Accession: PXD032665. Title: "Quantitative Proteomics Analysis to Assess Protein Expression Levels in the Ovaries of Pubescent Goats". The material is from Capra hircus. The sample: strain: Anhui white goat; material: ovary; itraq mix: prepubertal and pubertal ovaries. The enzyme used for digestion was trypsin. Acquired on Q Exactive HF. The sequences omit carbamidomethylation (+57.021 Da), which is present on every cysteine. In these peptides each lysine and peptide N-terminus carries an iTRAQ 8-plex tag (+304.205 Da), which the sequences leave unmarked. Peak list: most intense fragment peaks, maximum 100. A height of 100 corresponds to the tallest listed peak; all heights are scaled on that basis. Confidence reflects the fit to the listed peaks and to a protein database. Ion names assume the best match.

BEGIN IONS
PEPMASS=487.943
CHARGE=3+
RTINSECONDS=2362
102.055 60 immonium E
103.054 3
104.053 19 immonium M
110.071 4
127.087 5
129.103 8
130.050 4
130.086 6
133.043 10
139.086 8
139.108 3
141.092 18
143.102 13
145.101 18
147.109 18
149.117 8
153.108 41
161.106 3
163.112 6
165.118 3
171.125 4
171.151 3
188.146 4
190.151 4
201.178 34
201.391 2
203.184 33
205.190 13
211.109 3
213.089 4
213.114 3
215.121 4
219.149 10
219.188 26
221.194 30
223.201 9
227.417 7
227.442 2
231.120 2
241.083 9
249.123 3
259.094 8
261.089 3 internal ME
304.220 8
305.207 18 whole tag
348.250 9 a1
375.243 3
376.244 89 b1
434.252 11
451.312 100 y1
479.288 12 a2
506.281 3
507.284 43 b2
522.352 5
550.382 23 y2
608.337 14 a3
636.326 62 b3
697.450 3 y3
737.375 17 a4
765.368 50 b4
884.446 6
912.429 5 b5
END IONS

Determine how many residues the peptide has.
Residues: 7.

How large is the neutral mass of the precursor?
Result 1460.807 Da; calc: (m/z − 1.00728) × 3.

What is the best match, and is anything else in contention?
AMEEFVK
Confidence: high, 99%

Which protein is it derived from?
LIM and cysteine rich domains 1 (LMCD1, A0A452EDQ2), residues 183 to 189.

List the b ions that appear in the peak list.
b1, b2, b3, b4 and b5.

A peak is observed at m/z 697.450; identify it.
The ion observed at m/z 697.450 is y3. It represents the last 3 residues (FVK), charge 1+.